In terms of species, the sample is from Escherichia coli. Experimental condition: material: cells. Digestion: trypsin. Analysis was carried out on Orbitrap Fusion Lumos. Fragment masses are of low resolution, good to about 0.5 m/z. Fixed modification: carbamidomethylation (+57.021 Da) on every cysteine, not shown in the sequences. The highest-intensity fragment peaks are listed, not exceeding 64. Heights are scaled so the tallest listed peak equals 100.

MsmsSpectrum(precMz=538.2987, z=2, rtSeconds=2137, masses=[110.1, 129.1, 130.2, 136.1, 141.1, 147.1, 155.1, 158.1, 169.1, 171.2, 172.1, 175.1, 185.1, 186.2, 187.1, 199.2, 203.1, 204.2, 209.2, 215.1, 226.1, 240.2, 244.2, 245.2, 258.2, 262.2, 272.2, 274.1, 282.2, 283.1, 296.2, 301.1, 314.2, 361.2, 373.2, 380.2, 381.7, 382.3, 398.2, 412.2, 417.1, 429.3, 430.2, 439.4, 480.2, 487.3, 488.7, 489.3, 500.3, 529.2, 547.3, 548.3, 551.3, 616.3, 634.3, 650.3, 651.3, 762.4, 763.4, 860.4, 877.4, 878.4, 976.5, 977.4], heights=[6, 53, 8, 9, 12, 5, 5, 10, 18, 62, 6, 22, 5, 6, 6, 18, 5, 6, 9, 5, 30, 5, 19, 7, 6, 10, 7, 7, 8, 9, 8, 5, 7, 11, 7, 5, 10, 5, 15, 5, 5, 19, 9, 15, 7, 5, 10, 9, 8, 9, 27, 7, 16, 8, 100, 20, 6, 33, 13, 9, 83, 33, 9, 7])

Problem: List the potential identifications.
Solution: VVDKSWVSR (0.99)

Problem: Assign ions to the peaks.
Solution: y1-NH3 = 158.1 | a2 = 171.2 | y1 = 175.1 | b2 = 199.2 | y2-H2O = 244.2 | y2 = 262.2 | y4 2+ = 274.1 | b3-H2O = 296.2 | b3 = 314.2 | y3 = 361.2 | y6 2+ = 381.7 | y7 2+ = 439.4 | y8 2+ = 488.7 | y4 = 547.3 | y4 isotope = 548.3 | y5-H2O = 616.3 | y5 = 634.3 | y6 = 762.4 | y6 isotope = 763.4 | y7-NH3 = 860.4 | y7 = 877.4 | y7 isotope = 878.4 | y8 = 976.5 | y8 isotope = 977.4

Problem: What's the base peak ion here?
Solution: The identity of the m/z 634.3 peak is y5: the last 5 residues (SWVSR), charge 1+.

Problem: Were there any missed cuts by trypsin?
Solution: Missed cleavage count: 1; located after K4.

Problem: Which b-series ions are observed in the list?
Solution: b2 and b3.